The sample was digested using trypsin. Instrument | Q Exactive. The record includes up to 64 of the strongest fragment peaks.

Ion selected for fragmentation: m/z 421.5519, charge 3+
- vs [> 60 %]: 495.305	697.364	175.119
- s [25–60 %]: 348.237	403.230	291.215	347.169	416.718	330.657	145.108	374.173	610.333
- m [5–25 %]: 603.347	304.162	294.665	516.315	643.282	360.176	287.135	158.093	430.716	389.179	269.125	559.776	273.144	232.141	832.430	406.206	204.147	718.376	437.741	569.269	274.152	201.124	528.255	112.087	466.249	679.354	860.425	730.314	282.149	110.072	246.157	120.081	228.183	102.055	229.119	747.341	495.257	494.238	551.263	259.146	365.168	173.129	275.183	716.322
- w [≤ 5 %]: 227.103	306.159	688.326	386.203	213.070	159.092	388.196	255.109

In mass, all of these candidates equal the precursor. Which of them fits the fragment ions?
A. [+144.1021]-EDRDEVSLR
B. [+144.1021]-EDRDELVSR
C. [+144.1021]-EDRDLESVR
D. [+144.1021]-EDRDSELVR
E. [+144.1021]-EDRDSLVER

E, which is [+144.1021]-EDRDSLVER.

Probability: 99%
Matched peaks: imm. E at 102.06, imm. R-NH3 at 112.09, tag ion at 145.11, y1-NH3 at 158.09, y1 at 175.12, a1 at 246.16, b3^2 at 273.14, b1 at 274.15, y2-NH3 at 287.14, y2 at 304.16, b4^2 at 330.66, b5-H2O^2 at 365.17, b5^2 at 374.17, y3-NH3 at 386.20, b2 at 389.18, y3 at 403.23, b6^2 at 430.72, y7^2 at 437.74, y8^2 at 495.26, y4 at 516.32, b3-NH3 at 528.26, y5 at 603.35, b4-NH3 at 643.28, y6 at 718.38, b5-NH3 at 730.31, b5 at 747.34, a6 at 832.43, b6 at 860.43